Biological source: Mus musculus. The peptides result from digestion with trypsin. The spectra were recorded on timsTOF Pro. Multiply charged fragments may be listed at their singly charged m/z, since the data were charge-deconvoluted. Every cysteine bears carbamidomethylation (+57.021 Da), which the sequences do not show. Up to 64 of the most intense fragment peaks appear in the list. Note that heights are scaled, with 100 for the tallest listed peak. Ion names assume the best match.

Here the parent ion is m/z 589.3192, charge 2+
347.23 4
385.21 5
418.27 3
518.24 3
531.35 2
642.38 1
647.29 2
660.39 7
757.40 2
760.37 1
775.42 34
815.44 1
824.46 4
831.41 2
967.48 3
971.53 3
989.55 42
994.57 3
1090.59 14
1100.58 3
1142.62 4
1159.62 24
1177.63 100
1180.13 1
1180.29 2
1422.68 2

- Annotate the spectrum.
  {"y3 +SLK": 347.23, "y4 +A": 418.27, "y5 +L": 531.35, "y6 +E": 660.39, "y7 +D": 775.42, "y8 +K[hydroxyisobutyryl]": 989.55, "y9 +T": 1090.59, "b4": 518.24, "b5 +E": 647.29, "b6 +L": 760.37, "b7 +A": 831.41, "y6-H2O": 642.38, "y7-H2O": 757.40, "y8-H2O": 971.53, "b3-H2O": 385.21, "prec": 1177.63}

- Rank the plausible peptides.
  {"STK[hydroxyisobutyryl]DELASLK": 0.90}

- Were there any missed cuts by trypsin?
  Count: 0.

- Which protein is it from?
  Liprin-beta-1 (Ppfibp1, Q8C8U0), residues 230 to 239.